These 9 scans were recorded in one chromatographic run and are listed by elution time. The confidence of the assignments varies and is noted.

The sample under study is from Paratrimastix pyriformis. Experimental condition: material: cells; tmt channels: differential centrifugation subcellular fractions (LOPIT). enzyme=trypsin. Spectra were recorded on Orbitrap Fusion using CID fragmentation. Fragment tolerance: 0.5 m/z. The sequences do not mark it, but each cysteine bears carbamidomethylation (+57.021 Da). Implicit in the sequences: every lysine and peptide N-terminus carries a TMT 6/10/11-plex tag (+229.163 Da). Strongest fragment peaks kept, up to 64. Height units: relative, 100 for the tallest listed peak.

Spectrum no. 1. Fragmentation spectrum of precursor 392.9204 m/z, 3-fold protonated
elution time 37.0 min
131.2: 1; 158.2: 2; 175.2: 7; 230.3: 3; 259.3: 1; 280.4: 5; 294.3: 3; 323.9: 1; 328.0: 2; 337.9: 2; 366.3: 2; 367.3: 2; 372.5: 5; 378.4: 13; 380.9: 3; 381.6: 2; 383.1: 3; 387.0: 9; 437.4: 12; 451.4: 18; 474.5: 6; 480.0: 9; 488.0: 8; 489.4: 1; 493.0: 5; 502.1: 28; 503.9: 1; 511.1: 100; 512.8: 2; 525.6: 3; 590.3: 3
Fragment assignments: 175.2 (y1) | 590.3 (y6) | 294.3 (b1²⁺) | 366.3 (b3²⁺) | 451.4 (b5²⁺) | 502.1 (b6²⁺) | 158.2 (y1-NH3) | 387.0 (parent-H2O³⁺)
Leading candidate: KSGGLTR
ID confidence: likely
Could also be: none found

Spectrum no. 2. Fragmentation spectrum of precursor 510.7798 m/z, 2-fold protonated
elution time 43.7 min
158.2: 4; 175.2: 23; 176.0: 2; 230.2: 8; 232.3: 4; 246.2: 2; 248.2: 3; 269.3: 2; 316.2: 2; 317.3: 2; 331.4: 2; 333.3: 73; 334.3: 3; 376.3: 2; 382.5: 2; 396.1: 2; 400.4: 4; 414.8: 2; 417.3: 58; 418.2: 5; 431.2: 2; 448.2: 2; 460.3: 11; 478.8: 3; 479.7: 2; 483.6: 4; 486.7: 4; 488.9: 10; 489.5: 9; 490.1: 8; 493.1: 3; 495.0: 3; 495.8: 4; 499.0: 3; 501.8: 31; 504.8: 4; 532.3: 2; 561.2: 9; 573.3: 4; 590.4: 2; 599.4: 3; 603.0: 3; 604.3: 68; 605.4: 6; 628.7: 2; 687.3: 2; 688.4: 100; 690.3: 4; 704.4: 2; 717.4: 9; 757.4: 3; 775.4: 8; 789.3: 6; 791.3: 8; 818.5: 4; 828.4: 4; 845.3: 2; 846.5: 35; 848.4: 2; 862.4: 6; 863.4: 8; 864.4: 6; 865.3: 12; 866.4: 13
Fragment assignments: 175.2 (y1) | 417.3 (y3) | 704.4 (y6) | 418.2 (b2) | 604.3 (b4) | 717.4 (b5) | 846.5 (b6) | 158.2 (y1-NH3) | 687.3 (y6-NH3) | 828.4 (b6-H2O) | 818.5 (a6) | 501.8 (parent-H2O²⁺) | 605.4 (b4 isotope)
Leading candidate: STADLER
ID confidence: probable
Could also be: none found
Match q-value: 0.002
Protein: Bromodomain adjacent to zinc finger domain protein 1A (PAPYR_677, A0ABQ8UU62)
Position in protein: 1419-1425

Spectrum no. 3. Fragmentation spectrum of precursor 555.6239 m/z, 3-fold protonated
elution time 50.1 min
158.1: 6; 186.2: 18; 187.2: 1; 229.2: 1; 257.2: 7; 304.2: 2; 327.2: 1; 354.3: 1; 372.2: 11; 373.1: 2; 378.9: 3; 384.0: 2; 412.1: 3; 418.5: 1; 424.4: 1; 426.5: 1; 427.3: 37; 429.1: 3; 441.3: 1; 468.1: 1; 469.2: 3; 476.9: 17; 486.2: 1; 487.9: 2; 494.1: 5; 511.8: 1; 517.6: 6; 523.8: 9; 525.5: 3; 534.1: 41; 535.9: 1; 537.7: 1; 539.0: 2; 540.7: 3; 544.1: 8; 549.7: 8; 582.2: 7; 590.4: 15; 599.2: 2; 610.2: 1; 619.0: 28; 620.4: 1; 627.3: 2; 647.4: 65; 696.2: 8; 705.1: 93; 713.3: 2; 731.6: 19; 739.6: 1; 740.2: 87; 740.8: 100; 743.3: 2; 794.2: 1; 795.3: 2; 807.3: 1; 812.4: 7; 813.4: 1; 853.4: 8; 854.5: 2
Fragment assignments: -
Leading candidate: unassigned

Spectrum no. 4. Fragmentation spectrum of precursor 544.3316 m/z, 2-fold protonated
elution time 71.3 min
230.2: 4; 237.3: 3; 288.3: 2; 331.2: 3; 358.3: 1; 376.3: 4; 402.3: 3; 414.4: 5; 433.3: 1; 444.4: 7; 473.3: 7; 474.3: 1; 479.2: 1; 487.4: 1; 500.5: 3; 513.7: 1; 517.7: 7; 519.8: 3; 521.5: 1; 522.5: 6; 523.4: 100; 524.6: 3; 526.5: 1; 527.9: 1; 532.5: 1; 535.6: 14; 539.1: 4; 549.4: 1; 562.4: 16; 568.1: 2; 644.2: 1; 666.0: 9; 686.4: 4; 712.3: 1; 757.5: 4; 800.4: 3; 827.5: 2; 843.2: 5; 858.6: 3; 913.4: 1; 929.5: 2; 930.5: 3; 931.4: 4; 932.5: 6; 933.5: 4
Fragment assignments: 288.3 (y2) | 444.4 (y3) | 800.4 (b6) | 535.6 (parent-H2O²⁺)
Leading candidate: GAANTRLR
ID confidence: possible
Could also be: none found

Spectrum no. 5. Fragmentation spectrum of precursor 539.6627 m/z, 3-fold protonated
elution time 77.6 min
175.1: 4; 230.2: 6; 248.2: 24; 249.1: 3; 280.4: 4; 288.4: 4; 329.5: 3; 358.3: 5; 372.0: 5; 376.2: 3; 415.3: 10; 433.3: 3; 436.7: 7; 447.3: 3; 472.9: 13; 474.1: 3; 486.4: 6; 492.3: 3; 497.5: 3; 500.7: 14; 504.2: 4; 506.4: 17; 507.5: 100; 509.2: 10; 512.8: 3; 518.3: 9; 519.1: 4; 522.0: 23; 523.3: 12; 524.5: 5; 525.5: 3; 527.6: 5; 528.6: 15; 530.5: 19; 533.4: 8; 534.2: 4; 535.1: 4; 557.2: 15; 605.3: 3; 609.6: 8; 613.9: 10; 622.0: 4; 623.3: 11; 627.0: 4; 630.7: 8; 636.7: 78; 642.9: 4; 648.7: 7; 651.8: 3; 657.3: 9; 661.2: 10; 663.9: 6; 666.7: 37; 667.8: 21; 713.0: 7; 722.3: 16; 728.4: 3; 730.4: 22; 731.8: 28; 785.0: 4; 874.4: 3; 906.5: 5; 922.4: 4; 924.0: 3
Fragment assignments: 175.1 (y1) | 504.2 (y4) | 874.4 (y7) | 500.7 (b5²⁺) | 557.2 (b6²⁺) | 613.9 (b7²⁺) | 657.3 (b8²⁺) | 722.3 (b9²⁺)
Leading candidate: KGVEQILSER
ID confidence: likely
Could also be: none found

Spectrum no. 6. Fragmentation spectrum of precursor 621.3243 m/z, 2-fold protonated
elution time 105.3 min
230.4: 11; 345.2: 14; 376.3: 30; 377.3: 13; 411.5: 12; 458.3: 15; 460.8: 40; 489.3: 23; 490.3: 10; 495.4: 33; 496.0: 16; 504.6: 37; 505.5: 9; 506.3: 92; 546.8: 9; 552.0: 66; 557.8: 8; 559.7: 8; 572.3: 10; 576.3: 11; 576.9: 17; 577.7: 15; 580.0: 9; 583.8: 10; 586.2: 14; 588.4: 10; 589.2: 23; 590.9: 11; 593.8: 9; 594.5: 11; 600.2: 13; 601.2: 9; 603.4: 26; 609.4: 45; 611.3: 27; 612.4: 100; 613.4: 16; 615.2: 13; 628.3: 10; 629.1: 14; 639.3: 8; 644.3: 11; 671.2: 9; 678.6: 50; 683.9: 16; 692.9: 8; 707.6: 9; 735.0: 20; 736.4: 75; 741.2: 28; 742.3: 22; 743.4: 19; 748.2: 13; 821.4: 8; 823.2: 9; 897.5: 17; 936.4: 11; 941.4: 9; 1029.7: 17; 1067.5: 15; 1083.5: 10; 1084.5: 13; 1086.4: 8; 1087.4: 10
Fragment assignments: 506.3 (y4) | 897.5 (y7) | 345.2 (b1) | 458.3 (b2) | 736.4 (b4) | 936.4 (b6) | 1067.5 (b7) | 603.4 (b3-H2O) | 612.4 (parent-H2O²⁺)
Leading candidate: DLYDSLMR
ID confidence: likely
Could also be: none found

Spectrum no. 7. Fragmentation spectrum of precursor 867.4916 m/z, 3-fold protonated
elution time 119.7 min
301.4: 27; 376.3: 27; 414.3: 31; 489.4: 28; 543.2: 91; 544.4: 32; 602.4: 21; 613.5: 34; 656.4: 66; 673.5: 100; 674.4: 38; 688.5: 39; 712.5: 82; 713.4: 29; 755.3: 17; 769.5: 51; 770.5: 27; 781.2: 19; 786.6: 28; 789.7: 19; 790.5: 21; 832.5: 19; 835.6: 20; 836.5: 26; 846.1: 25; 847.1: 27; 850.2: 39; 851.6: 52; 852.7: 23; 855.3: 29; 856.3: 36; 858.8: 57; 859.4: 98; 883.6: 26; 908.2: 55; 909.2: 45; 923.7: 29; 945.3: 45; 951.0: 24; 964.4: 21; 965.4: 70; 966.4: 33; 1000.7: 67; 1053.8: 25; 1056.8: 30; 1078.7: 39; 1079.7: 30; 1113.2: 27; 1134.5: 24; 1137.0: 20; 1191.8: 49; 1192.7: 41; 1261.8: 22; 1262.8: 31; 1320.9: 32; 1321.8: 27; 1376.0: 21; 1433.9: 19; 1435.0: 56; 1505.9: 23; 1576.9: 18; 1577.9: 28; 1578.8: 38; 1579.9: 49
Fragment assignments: 376.3 (y1) | 489.4 (y2) | 602.4 (y3) | 673.5 (y4) | 786.6 (y5) | 923.7 (y6) | 945.3 (y14²⁺) | 1137.0 (y19²⁺) | 613.5 (b5) | 712.5 (b6) | 908.2 (b15²⁺) | 964.4 (b16²⁺) | 1113.2 (b19²⁺) | 301.4 (a1) | 1056.8 (b18²⁺ or y17-H2O²⁺) | 674.4 (y4 isotope) | 713.4 (b6 isotope)
Leading candidate: VAAAAVPSETMQYEHIALLK
ID confidence: probable
Could also be: none found
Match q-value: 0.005
Protein: Vacuolar protein sorting-associated protein vps13 (PAPYR_9287, A0ABQ8UCD0)
Position in protein: 1164-1183

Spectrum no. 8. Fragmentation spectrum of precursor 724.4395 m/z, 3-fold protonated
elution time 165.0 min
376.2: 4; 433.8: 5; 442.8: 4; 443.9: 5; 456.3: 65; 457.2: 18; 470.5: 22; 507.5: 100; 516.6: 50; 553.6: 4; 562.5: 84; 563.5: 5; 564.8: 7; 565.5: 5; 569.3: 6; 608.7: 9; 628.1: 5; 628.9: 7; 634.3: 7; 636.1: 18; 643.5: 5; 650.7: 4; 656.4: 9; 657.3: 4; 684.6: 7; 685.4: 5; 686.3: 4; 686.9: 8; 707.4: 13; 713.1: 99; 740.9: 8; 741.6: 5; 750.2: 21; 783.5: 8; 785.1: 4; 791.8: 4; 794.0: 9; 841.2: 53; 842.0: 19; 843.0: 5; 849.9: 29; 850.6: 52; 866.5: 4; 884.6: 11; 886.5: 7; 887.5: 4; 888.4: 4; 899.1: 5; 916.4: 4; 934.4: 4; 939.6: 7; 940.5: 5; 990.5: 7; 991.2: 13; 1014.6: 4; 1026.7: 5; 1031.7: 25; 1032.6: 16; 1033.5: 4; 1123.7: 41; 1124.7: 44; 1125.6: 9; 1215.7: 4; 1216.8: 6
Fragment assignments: -
Leading candidate: unknown

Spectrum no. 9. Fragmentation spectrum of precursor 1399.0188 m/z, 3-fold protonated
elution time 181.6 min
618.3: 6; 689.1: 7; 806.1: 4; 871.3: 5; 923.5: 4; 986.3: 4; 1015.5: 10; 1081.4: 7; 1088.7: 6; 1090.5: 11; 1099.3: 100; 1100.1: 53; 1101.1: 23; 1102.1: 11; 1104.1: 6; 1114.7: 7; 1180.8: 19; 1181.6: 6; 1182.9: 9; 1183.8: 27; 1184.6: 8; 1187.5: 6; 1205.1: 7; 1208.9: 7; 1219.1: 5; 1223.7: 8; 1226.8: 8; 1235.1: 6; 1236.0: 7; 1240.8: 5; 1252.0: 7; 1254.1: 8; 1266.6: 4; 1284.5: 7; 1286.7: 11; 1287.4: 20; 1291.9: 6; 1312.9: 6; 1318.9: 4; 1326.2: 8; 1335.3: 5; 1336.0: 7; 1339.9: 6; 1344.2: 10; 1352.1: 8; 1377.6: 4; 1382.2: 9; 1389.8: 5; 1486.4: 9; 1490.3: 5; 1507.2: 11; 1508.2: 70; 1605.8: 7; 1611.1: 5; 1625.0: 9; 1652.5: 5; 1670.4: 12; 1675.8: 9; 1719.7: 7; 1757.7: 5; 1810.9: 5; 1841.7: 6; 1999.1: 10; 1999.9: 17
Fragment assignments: 1389.8 (y12) | 1099.3 (y20²⁺) | 1180.8 (y21²⁺) | 1507.2 (y27²⁺) | 1605.8 (y29²⁺) | 1182.9 (b9) | 1625.0 (b13) | 1999.1 (b16) | 1611.1 (b28²⁺) | 1090.5 (y20-H2O²⁺) | 1652.5 (b29-H2O²⁺)
Leading candidate: ECVAPAEPVPETDPNYPPEVQSGLADDLTALLCEIR
ID confidence: probable
Could also be: none found
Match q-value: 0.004
Protein: MYND-type domain-containing protein (PAPYR_397, A0ABQ8UVL0)
Position in protein: 44-79